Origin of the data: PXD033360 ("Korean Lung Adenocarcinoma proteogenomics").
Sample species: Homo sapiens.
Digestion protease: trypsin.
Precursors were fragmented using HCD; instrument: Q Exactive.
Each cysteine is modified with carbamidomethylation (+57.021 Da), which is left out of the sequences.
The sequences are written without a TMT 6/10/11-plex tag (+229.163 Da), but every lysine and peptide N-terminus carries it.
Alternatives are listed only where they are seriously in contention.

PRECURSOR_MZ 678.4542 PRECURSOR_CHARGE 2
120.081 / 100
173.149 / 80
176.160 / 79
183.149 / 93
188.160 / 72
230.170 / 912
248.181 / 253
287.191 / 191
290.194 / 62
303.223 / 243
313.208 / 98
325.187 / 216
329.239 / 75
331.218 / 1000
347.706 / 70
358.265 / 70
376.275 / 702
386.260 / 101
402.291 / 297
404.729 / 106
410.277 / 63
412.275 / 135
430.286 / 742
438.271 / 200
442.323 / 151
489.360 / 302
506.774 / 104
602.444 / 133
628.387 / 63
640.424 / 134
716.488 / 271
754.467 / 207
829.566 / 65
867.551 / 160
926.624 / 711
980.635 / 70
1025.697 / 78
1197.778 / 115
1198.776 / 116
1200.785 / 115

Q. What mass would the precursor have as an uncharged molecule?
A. Taking the proton mass 1.00728 off the m/z and then multiplying by 2 gives 1354.894 Da.

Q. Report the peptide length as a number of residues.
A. Peptide length = 8 residues.

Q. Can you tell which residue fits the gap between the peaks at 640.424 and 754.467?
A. Observed difference: 114.043. Matching residue: asparagine (N). Residue mass: 114.043.

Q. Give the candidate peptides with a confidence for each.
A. TVPINLIK
Conf.: secure, 99%
Other possibilities: nothing close

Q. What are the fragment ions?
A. 230.170 [tag ion], 303.223 [a1], 325.187 [int(PIN)], 331.218 [b1], 358.265 [y1-H2O], 376.275 [y1], 402.291 [a2], 412.275 [b2-H2O], 430.286 [b2], 438.271 [int(PINL)], 489.360 [y2], 602.444 [y3], 640.424 [b4], 716.488 [y4], 754.467 [b5], 829.566 [y5], 867.551 [b6], 926.624 [y6], 980.635 [b7], 1025.697 [y7]

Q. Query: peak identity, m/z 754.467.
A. m/z 754.467: b5, the first 5 residues (TVPIN), charge 1+.